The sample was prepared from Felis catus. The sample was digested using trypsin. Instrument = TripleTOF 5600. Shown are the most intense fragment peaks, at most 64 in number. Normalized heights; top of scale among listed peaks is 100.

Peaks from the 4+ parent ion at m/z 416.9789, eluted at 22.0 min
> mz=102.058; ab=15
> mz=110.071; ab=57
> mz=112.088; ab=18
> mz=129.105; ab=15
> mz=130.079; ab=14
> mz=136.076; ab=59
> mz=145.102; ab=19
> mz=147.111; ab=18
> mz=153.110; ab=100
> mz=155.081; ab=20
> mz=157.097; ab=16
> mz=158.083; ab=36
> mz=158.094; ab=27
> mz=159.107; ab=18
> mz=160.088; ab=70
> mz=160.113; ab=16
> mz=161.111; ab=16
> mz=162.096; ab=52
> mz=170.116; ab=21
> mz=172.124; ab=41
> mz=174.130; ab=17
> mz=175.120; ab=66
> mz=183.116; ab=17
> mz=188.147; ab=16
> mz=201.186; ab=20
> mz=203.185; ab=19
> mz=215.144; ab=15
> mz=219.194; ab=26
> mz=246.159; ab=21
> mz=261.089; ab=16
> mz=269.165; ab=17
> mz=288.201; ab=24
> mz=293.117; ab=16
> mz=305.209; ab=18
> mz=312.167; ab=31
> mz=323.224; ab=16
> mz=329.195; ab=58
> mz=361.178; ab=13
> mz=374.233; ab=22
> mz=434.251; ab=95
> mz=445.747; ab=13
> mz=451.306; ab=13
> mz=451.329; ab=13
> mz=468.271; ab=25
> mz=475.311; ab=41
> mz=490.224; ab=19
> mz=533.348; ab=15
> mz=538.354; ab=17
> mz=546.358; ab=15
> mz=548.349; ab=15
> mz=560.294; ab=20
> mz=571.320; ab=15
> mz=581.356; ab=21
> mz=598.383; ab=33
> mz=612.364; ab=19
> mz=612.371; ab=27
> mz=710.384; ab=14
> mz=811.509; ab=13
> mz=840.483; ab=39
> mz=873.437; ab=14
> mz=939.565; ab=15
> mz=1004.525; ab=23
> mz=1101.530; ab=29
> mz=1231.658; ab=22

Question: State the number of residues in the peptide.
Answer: 11 residues long.

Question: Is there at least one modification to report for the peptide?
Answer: Yes (an iTRAQ 8-plex tag on the N-terminus).

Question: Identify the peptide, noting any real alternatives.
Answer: [+304.2054]-ELNNYEIRPGR
Chance of being right: 0.99

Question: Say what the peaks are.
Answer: y1+ = 175.12, y3+ = 329.20, y5+ = 598.38, y7++ = 445.75, y8+ = 1004.53, y10+ = 1231.66, b1+ = 434.25, y1-NH3+ = 158.09, y3-NH3+ = 312.17, y4-NH3+ = 468.27, y5-NH3+ = 581.36, Imm-R-NH3 = 112.09, Imm-Y = 136.08

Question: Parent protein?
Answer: RNA-binding protein 47 (RBM47, A0ABI7YPA3), residues 167 to 177.

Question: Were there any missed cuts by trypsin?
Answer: No missed sites.